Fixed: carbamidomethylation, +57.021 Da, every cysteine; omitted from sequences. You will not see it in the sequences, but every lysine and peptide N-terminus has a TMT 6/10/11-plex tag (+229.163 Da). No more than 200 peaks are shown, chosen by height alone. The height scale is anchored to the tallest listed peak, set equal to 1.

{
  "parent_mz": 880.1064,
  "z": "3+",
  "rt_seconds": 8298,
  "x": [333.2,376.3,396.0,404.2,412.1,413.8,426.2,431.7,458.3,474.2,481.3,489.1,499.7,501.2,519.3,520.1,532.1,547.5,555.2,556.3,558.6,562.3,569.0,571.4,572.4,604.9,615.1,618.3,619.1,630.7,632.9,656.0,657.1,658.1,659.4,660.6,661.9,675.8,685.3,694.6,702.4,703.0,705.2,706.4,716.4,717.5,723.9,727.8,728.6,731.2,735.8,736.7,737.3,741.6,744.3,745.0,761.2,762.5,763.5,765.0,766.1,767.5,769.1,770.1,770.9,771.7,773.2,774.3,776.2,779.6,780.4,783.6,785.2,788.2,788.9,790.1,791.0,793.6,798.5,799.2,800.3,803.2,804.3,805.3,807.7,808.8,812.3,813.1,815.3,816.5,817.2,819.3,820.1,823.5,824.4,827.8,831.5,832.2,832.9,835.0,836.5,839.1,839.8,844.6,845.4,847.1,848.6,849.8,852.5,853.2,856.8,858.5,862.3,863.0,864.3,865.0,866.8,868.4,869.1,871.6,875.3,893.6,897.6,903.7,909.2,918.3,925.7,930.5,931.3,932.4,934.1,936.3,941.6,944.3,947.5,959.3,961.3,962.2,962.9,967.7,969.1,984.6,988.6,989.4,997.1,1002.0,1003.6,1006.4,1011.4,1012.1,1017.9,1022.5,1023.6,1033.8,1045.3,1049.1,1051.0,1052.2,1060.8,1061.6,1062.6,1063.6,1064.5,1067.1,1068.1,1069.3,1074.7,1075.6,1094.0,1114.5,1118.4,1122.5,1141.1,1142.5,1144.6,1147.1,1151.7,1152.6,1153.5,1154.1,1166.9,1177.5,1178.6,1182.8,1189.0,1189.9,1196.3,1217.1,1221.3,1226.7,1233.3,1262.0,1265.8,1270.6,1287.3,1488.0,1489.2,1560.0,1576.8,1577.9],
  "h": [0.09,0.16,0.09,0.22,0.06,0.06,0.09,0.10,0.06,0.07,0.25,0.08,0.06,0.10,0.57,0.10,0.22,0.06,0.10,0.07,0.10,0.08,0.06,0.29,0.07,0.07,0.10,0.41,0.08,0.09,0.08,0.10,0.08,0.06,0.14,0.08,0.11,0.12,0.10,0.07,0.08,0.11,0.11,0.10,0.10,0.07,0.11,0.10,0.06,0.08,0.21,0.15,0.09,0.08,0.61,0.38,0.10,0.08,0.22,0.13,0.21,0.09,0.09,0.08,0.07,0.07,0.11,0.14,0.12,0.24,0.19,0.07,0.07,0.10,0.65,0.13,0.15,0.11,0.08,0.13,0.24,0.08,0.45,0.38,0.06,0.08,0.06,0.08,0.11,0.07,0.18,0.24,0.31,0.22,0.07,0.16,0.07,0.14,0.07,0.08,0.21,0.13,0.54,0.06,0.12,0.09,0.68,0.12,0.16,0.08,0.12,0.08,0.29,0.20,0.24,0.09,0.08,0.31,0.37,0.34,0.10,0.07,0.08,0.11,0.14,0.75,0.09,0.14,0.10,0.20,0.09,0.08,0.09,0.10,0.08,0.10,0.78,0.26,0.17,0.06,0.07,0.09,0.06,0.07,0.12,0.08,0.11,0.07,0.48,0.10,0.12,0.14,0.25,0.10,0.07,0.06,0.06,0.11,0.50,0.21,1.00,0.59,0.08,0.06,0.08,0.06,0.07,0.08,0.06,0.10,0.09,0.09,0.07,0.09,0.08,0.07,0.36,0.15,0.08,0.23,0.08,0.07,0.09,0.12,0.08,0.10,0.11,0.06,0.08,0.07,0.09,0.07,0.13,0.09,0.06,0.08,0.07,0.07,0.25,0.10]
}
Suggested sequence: AVM[Oxidation]EDAVTPTNIEFAWVDAGTR
ID confidence: very likely
Modified residues: oxidation on M3; Chemical formula: C113[13C]4H181N28[15N]O38S; Monoisotopic mass: 2637.2948 Da; Mass error: +1.0 ppm; Bond coverage: 12 of 21; Protein match: Proteasome subunit alpha type (PAPYR_3593, A0ABQ8US79); Stretches of unproven order: A1-A6, P9-N11, G20-R22
Fragment annotation:
333.2  y3
404.2  y4
519.3  y5 or a3
618.3  y6
619.1  y6+i
632.9  y11²⁺
744.3  b12²⁺
788.9  y14²⁺
804.3  y7
808.8  b13²⁺
839.8  y15²⁺
862.3  b6
875.3  y8
918.3  b15²⁺
961.3  b7
962.2  b7+i
1011.4  b16²⁺
1022.5  y9
1060.8  b17²⁺
1062.6  b8
1063.6  b8+i
1151.7  y10
1152.6  y10+i
1576.8  y14
1577.9  y14+i

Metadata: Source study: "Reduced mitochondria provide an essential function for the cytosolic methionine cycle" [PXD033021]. The sample under study is from Paratrimastix pyriformis. enzyme=trypsin. Mass spectrometer: Orbitrap Fusion. Fragmentation method: CID. Fragments were measured at unit resolution, so match them within 0.5 m/z.